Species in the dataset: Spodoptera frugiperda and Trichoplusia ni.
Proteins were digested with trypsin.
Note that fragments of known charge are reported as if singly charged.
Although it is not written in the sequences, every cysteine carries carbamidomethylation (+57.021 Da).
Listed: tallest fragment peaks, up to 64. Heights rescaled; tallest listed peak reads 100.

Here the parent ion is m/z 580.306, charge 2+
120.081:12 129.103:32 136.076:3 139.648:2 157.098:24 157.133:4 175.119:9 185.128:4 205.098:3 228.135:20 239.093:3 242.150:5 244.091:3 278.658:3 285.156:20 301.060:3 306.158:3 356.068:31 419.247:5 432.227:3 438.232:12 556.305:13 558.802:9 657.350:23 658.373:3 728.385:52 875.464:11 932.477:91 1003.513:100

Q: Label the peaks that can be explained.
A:
mz,ion
175.12,y1 +R
306.16,y2 +M
419.25,y3 +L
556.31,y4 +H
657.35,y5 +T
728.39,y6 +A
875.46,y7 +F
438.23,y7++
932.48,y8 +G
1003.51,y9 +A
157.10,b1 +[Carbamyl]-I
228.14,b2 +A
285.16,b3 +G
432.23,b4 +F
129.10,a1
205.10,internal-GF
120.08,Imm-F

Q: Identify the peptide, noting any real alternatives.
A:
  [Carbamyl]-IAGFATHLMR, probability 85%

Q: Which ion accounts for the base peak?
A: The signal at m/z 1003.513 corresponds to y9, namely the last 9 residues (AGFATHLMR), charge 1+.

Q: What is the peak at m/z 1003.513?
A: The signal at m/z 1003.513 corresponds to y9, namely the last 9 residues (AGFATHLMR), charge 1+.

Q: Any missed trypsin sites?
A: No missed cleavages.